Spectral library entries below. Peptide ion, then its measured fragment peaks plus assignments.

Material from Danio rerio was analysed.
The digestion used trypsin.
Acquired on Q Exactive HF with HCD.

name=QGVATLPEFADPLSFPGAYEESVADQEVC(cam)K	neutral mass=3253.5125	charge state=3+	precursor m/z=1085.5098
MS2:
120.081	67 imm F;
129.103	17 y1-H2O;
131.118	54;
133.043	20 imm C(cam);
136.076	25 imm Y;
147.113	25 y1;
155.082	19 int PG;
183.150	22;
212.879	23;
225.124	26;
226.119	28 int PGA;
242.150	88;
246.127	30;
261.156	29;
274.123	34;
280.166	44;
307.143	51 y2;
311.172	17;
390.200	21;
402.182	45;
403.165	83;
406.213	19 y3;
422.204	23;
424.256	21;
516.251	23;
518.227	24 y4-NH3;
535.275	25;
552.314	30 b6-H2O;
553.308	16 b6-NH3;
560.236	55 int PEFAD;
570.327	35 b6;
613.804	16;
644.306	28;
647.267	21 int PGAYEE;
663.319	20 y5;
778.340	42 y6;
794.417	18;
839.390	20;
841.373	100 y15 2+;
849.380	78 y7;
914.907	21 y16 2+;
926.439	26;
948.448	24 y8;
949.439	17;
958.419	44 y17 2+;
1035.481	42 y9;
1101.519	16;
1117.500	18;
1117.829	43;
1129.549	51 b11;
1164.513	30 y10;
1185.656	19;
1293.570	31 y11;
1408.712	25 b14-H2O;
1435.618	30;
1436.633	30;
1456.633	30 y12;
1480.859	36;
1555.798	18 b15-H2O;
1556.770	17 b15-NH3;
1681.736	91 y15;
1915.872	22 y17;
1916.848	20;
1917.880	19
$$$$
Posterior probability: 99%

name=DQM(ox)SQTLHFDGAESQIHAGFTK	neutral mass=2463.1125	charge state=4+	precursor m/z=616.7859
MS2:
110.072	75 imm H;
120.081	63 imm F;
129.066	18 int GA;
129.103	82 y1-H2O;
130.086	15 y1-NH3;
133.061	73;
136.076	36;
147.113	36 y1;
157.134	21;
173.129	13;
185.129	17;
187.144	24;
201.124	24;
204.135	15;
209.056	16;
216.097	20 a2;
226.082	21 b2-H2O;
227.066	29 b2-NH3;
229.118	14;
235.108	14;
244.094	79 b2;
248.160	19 y2;
301.456	15;
313.151	23;
330.677	20 y6 2+;
370.689	19;
391.128	21 b3;
441.246	23;
452.252	44 y4;
480.255	17 int QTLH;
494.766	16 y9 2+;
504.251	18;
523.287	35 y5;
528.265	19;
533.264	14;
546.284	13;
548.926	13 y15 3+;
584.031	16;
593.034	14;
608.024	22;
608.277	48;
620.299	22 y17 3+;
620.976	19;
642.330	15 y6-H2O;
657.324	27;
660.347	66 y6;
680.827	16 y13 2+;
681.327	16 y13 2+ isotope;
686.333	18;
692.004	40 y19 3+;
719.680	23;
740.369	21;
741.015	27 y20 3+;
741.361	31;
754.358	32 y14 2+;
773.425	28 y7;
802.291	20;
822.888	32 y15 2+;
868.377	16;
903.495	100;
919.437	19;
949.349	18;
988.519	22 y9;
1049.464	13
$$$$
Posterior probability: 99%

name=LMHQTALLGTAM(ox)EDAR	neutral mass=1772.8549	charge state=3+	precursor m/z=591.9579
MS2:
110.072	87 imm H;
120.081	38;
129.102	77;
133.043	27;
136.076	55;
147.113	26;
157.133	21;
159.078	37;
169.134	22;
173.071	32;
175.120	70 y1;
183.150	33;
185.165	22;
197.129	20;
201.123	22;
211.145	46;
212.104	45;
217.083	25;
221.129	38;
246.157	48 y2;
269.126	48;
280.165	42;
286.153	25;
301.417	31;
301.457	29;
308.160	30;
330.203	51;
349.187	20;
351.204	23;
379.200	69;
474.232	36;
485.248	54;
490.228	27 y4;
491.300	50;
492.295	56;
509.311	19;
510.322	20;
545.267	100;
576.256	24;
577.249	41;
577.738	21;
582.804	22;
600.279	22;
601.279	34;
623.249	23;
632.753	20;
637.265	34 y5;
644.300	21 y6-CH4SO;
648.265	20;
671.312	28;
682.337	32 b6;
687.291	20;
693.292	32;
708.305	32 y6;
713.361	34;
725.374	24;
764.330	22;
784.360	20;
795.422	65 b7;
802.373	27 y8-CH4SO;
866.368	36 y8;
905.370	22;
934.462	43;
941.543	34
$$$$
Posterior probability: 99%

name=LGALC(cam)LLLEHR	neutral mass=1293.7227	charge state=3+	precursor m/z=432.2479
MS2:
110.072	10 imm H;
110.523	5;
112.738	5;
120.081	68;
129.102	18;
133.044	9 imm C(cam);
143.118	6 a2;
146.060	100;
147.113	18;
157.133	7;
171.112	12 b2;
175.120	18 y1;
201.065	13;
215.082	14;
225.126	5;
242.151	8 b3;
243.077	12;
246.129	10;
274.122	13;
285.617	6;
294.180	25;
301.447	10;
312.178	22 y2;
356.133	9;
441.217	14 y3;
470.755	10 y7 2+;
498.268	16;
515.268	9 b5;
554.305	40 y4;
591.333	6 y10 2+;
628.358	9 b6;
645.343	11;
667.392	31 y5;
683.315	11;
780.472	19 y6;
940.510	25 y7
$$$$
Posterior probability: 99%